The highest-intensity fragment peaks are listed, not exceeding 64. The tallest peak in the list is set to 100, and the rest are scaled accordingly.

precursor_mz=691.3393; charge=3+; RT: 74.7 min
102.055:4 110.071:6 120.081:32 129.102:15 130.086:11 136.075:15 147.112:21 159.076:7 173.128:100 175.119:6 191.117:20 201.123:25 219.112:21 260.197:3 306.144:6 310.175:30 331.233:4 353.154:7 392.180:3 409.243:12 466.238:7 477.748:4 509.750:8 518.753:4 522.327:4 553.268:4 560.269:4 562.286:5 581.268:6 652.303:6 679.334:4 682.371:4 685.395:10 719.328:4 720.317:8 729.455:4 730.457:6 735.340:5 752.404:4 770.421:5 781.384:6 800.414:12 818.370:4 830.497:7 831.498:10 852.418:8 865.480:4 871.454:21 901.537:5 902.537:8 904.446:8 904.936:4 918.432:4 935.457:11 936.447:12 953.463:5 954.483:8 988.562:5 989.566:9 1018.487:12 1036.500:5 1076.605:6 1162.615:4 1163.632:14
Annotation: y1 = 147.112, y2 = 310.175, y3 = 409.243, y4 = 522.327, y5 = 685.395, y6 = 800.414, y7 = 871.454, y8 = 1018.487, y8 2+ = 509.750, y9 2+ = 560.269, y17 2+ = 936.447, b2 = 201.123, b6 = 553.268, b8 = 781.384, b9 = 852.418, b10 = 953.463, y1-H2O = 129.102, y1-NH3 = 130.086, y8-CH4SO 2+ = 477.748, y17-CH4SO 2+ = 904.446, b10-H2O = 935.457, b11-H2O = 1036.500, b11-H2O 2+ = 518.753, a2 = 173.128, int(SA) = 159.076, int(SAGH) = 353.154, int(DYL) = 392.180, immonium H = 110.071, immonium Y = 136.075
Candidate sequences:
1) SLSAGHLDATTM[+15.9949]ADYLVYK	0.99
PTMs: oxidation on M12 | Chemical formula: C91H142N22O31S | Calculated monoisotopic mass: 2070.9932 Da | Precursor error: +1.4 ppm | Cleavages seen: 13 of 18 | Source protein: argininosuccinate lyase (AXG93_1923s1120, A0A176VFI1) | Species: Marchantia polymorpha | Residues the ladder does not order: S1-L2, S3-H6, L7-D8

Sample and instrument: Origin (species): Marchantia polymorpha. Experimental condition: run type: fraction series; material: thallus with rhizoids; pooled conditions: Tak-1, Tak-2, Mpfer-1, Mpmri-1; extract: strong cation exchange fractionation; fraction: SCX fraction 7. The peptides result from digestion with trypsin. Acquisition: HCD on Q Exactive Plus.